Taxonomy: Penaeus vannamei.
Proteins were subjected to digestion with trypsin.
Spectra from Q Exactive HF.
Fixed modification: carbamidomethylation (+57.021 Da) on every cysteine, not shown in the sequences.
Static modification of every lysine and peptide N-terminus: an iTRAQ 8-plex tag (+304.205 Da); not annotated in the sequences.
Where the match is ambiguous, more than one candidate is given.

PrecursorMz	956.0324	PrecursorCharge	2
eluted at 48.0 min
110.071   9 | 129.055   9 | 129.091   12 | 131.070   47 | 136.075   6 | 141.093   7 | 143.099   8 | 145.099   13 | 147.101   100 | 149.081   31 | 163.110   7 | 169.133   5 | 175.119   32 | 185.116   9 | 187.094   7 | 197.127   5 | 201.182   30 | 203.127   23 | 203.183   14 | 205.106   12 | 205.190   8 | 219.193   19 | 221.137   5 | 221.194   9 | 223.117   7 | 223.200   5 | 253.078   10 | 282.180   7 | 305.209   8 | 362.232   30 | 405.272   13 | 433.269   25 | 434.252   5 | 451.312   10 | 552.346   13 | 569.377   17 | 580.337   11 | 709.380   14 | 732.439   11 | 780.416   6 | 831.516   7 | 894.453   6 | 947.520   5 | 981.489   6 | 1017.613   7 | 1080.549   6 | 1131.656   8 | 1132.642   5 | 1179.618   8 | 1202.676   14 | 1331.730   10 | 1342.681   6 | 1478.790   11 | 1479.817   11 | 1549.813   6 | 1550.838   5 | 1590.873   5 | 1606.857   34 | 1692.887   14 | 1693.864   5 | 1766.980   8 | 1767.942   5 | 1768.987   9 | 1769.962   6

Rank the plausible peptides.
#1 GAFEANSVVYPIAIR 0.99

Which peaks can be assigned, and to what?
136.075 imm Y, 175.119 y1, 282.180 int. PIA, 305.209 tag ion, 362.232 b1, 405.272 a2, 433.269 b2, 552.346 a3, 569.377 y5, 580.337 b3, 709.380 b4, 732.439 y6, 780.416 b5, 831.516 y7, 894.453 b6, 947.520 precursor-NH3 2+, 981.489 b7, 1017.613 y9, 1080.549 b8, 1131.656 y10, 1179.618 b9, 1202.676 y11, 1331.730 y12, 1342.681 b10, 1478.790 y13, 1549.813 y14, 1606.857 b13-NH3